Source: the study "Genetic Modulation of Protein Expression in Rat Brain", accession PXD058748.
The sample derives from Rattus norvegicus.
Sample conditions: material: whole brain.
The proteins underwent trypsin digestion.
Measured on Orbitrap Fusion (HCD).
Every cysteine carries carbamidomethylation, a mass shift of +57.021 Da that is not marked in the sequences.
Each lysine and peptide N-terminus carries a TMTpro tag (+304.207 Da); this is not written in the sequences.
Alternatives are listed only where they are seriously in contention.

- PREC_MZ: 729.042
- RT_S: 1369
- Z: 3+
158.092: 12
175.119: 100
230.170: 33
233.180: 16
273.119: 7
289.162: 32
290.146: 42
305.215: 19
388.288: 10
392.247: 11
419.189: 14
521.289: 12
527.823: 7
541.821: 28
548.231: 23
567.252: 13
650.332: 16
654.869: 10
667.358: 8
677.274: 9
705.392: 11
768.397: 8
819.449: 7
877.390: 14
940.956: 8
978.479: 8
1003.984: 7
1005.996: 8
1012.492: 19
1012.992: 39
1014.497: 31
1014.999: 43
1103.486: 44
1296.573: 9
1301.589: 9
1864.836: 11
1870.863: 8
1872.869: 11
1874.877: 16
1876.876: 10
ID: SEEKPETVEEEDR
P(correct): 0.99
Other candidates: none in contention
Mods: only the fixed ones
Elemental formula: C79[13C]14H151N19[15N]4O36
Calculated monoisotopic mass: 2184.1043 Da
Intensity explained: 53%
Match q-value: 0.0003
Source protein: Caytaxin (Atcay, Q1M168)
Species: Rattus norvegicus
Observed mass: 2184.104 Da
Fragment assignments: y1 = 175.12, y9 = 1103.49, y2 = 290.15, b4++ = 541.82, y4 = 548.23, cleaved tag = 305.22, b3 = 650.33, y7 = 877.39, y3 = 419.19, b2 = 521.29, y1-NH3 = 158.09, b7++ = 705.39, b1 = 392.25, b6++ = 654.87, y5 = 677.27, b12++ = 1006.00, y10++ = 768.40, y2-NH3 = 273.12, b9++ = 819.45